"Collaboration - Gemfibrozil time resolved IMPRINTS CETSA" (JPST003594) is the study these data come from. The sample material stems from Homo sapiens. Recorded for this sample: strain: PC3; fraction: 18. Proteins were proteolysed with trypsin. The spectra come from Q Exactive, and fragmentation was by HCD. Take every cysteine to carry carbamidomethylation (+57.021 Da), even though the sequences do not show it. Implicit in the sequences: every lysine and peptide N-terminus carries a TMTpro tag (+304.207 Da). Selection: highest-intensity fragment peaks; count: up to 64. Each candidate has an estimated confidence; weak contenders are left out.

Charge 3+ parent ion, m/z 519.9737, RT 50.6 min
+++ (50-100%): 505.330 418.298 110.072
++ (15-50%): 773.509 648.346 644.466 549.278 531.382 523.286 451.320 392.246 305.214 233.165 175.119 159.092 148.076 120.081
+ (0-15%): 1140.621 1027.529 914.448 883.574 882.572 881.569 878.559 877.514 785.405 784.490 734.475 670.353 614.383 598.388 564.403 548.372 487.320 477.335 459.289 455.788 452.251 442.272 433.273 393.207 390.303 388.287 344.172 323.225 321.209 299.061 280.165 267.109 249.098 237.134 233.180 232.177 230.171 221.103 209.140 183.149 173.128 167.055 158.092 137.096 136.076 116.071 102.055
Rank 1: IILEHVSTWR (high)
Elemental formula: C66[13C]7H117N17[15N]2O18 | Monoisotopic mass: 1556.9000 Da | Precursor mass error: -0.4 ppm | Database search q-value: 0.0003 | Source protein: COMM domain-containing protein 9 (COMMD9, Q9P000) | Residues: 101-110 | Residues whose order the peaks leave open: S7-W9
What each peak is:
- 110.072: imm(H)
- 418.298: b1
- 531.382: b2
- 549.278: y4
- 648.346: y5
- 305.214: whole tag
- 175.119: y1
- 773.509: b4
- 159.092: imm(W)
- 644.466: b3
- 785.405: y6
- 390.303: a1
- 209.140: int HV-CO
- 344.172: y2-NH3
- 102.055: imm(E)
- 237.134: int HV
- 914.448: y7
- 267.109: int EH
- 158.092: y1-NH3
- 249.098: int EH-H2O
- 1027.529: y8
- 455.788: b5++
- 393.207: y6++
- 1140.621: y9